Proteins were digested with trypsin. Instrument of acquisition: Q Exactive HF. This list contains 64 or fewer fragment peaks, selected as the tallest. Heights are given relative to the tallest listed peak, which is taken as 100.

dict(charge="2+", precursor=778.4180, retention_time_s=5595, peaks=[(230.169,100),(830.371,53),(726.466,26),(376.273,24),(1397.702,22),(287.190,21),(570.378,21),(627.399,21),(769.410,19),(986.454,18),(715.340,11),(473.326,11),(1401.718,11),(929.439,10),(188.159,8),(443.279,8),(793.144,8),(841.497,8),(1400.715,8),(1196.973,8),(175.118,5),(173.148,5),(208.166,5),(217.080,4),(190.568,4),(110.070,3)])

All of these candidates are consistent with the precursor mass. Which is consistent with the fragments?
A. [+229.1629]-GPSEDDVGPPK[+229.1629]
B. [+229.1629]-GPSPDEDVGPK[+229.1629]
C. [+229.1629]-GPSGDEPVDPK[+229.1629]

(A)

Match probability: 99%
Identified fragments: 376.27 = y1 +K[+229.1629]; 473.33 = y2 +P; 570.38 = y3 +P; 627.40 = y4 +G; 726.47 = y5 +V; 841.50 = y6 +D; 287.19 = b1 +[+229.1629]-G; 715.34 = b5; 830.37 = b6 +D; 929.44 = b7 +V; 986.45 = b8 +G; 443.28 = a3; 769.41 = precursor-H2O(2+); 217.08 = internal SE; 230.17 = cleaved tag